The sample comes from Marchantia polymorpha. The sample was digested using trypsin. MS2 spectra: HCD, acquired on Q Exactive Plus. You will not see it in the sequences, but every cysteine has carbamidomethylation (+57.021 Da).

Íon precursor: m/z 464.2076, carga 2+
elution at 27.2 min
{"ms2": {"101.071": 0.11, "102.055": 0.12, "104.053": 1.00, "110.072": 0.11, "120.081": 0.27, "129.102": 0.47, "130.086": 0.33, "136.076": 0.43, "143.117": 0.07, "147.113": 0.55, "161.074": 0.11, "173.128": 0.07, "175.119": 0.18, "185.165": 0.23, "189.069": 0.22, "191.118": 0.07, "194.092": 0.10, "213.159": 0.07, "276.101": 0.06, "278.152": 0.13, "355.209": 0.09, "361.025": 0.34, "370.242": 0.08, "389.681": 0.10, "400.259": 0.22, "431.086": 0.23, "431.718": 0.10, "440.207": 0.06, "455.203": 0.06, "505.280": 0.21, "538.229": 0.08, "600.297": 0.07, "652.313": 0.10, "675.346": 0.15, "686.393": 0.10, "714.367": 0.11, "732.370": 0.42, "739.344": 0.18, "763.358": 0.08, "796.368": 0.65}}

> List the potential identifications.
MGSM(ox)GGLMK
Chance of being right: 99%
Other contenders: n/a

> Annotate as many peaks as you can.
104.053 (imm. M) | 129.102 (y1-H2O) | 130.086 (y1-NH3) | 147.113 (y1) | 161.074 (a2) | 189.069 (b2) | 276.101 (b3) | 278.152 (y2) | 389.681 (y8-H2O 2+) | 455.203 (prec-H2O 2+) | 505.280 (y5) | 652.313 (y6) | 675.346 (y7-CH4SO) | 732.370 (y8-CH4SO) | 739.344 (y7) | 796.368 (y8)

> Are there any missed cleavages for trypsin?
No missed sites.